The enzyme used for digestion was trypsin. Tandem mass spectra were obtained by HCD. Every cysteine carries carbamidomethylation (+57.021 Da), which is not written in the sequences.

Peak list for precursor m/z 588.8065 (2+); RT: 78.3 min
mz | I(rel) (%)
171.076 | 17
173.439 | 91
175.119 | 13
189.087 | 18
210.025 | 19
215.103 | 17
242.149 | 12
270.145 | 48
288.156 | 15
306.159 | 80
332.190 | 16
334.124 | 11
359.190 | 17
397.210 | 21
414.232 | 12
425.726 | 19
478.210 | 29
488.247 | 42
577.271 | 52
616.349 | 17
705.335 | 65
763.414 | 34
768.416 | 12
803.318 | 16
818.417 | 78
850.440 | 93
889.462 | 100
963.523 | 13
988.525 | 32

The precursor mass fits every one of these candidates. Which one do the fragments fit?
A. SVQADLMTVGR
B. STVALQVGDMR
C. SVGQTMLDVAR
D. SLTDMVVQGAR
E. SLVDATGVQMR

B, that is, STVALQVGDMR. For the b and y ions, the match counts are 1 for A, 11 for B, 1 for C, 1 for D and 2 for E.

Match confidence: 99%
Peak labels: 171.076 b2-H2O, 175.119 y1, 189.087 b2, 242.149 int. LQ, 270.145 b3-H2O, 288.156 b3, 306.159 y2, 359.190 b4, 478.210 y4, 577.271 y5, 705.335 y6, 818.417 y7, 889.462 y8, 988.525 y9